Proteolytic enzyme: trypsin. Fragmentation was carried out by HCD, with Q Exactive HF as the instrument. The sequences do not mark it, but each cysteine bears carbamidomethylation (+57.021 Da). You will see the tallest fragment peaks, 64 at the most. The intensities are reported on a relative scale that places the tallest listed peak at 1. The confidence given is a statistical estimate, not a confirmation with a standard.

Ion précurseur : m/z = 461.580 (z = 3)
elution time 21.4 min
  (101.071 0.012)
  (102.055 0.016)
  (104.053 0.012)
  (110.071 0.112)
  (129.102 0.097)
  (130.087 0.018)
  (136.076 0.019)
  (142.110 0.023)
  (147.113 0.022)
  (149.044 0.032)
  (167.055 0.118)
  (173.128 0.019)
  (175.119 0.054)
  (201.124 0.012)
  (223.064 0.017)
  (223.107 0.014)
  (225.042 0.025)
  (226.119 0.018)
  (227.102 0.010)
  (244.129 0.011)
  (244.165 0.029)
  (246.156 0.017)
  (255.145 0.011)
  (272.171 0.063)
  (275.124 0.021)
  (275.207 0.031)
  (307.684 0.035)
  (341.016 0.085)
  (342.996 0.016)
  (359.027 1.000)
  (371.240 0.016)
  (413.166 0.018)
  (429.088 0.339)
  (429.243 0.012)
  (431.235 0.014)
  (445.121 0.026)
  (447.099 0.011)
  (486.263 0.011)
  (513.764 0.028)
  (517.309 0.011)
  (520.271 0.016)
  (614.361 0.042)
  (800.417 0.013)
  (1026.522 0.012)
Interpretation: IDKPEADPDRVK (confidence 90%)
Modified residues: none
Monoisotopic mass: 1381.7201 Da
Explained intensity: 12%
Bond coverage: 5 of 11
Order not fixed by the main ion series: I1-K3, P4-E5, A6-D7, D9-V11
What each peak is:
  (101.071 0.012) "?"
  (102.055 0.016) "imm E"
  (104.053 0.012) "?"
  (110.071 0.112) "?"
  (129.102 0.097) "y1-H2O"
  (130.087 0.018) "y1-NH3"
  (136.076 0.019) "?"
  (142.110 0.023) "?"
  (147.113 0.022) "y1"
  (149.044 0.032) "?"
  (167.055 0.118) "?"
  (173.128 0.019) "?"
  (175.119 0.054) "?"
  (201.124 0.012) "a2"
  (223.064 0.017) "?"
  (223.107 0.014) "?"
  (225.042 0.025) "?"
  (226.119 0.018) "?"
  (227.102 0.010) "?"
  (244.129 0.011) "?"
  (244.165 0.029) "?"
  (246.156 0.017) "?"
  (255.145 0.011) "?"
  (272.171 0.063) "?"
  (275.124 0.021) "?"
  (275.207 0.031) "?"
  (307.684 0.035) "y5++"
  (341.016 0.085) "?"
  (342.996 0.016) "?"
  (359.027 1.000) "?"
  (371.240 0.016) "?"
  (413.166 0.018) "?"
  (429.088 0.339) "?"
  (429.243 0.012) "?"
  (431.235 0.014) "?"
  (445.121 0.026) "?"
  (447.099 0.011) "?"
  (486.263 0.011) "?"
  (513.764 0.028) "y9++"
  (517.309 0.011) "y4"
  (520.271 0.016) "?"
  (614.361 0.042) "y5"
  (800.417 0.013) "y7"
  (1026.522 0.012) "y9"